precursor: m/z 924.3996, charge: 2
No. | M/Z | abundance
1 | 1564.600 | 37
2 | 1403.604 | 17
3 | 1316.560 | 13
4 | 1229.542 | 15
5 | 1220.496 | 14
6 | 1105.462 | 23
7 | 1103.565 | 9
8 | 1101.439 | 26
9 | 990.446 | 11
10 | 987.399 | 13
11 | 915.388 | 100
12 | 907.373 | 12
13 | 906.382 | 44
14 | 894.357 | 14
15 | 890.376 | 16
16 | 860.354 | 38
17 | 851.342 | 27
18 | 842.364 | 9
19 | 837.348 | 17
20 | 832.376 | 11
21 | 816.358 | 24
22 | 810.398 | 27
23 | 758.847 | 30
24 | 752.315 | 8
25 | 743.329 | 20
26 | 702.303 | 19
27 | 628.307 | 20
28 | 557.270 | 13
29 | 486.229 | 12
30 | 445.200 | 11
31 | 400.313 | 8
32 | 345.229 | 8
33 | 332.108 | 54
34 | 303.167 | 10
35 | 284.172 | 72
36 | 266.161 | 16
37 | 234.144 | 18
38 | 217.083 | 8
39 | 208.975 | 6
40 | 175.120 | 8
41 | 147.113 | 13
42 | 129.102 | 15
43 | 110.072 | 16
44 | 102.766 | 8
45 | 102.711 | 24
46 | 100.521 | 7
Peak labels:
y1 +K	147.113
y2 +H	284.172
y4 +SD	486.229
y5 +A	557.270
y6 +A	628.307
y7 +D	743.329
y9 +ED	987.399
y10 +N	1101.439
y11 +K	1229.542
y12 +S	1316.560
y13 +S	1403.604
y13++	702.303
y14++ +L	758.847
y15++ +D	816.358
b2 +SE	217.083
b3 +D	332.108
b4 +L	445.200
b9	990.446
b10 +D	1105.462
b11 +D	1220.496
b15	1564.600
b16++ +H	851.342
y1-H2O	129.102
y2-H2O	266.161
p-H2O++	915.388
int SSK	303.167
immonium H	110.072
Rank 1: SEDLSSKNEDDAASDHK
Match confidence: 0.99
Modifications: none
Formula: C72H114N22O35
Calculated monoisotopic mass: 1846.7817 Da
Precursor error: +1.6 ppm
Share of listed intensity explained: 69%
Bond coverage: 14 of 16
Observed mass: 1846.785 Da
Order not fixed by the main ion series: S1-E2, S14-D15

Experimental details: The biological material was derived from Marchantia polymorpha. The sample: run type: fraction series; material: thallus with rhizoids; pooled conditions: Tak-1, Tak-2, Mpfer-1, Mpmri-1; extract: strong cation exchange fractionation; fraction: SCX fraction 5. Digested with trypsin. The instrument in this experiment was Q Exactive Plus; ions were fragmented by HCD.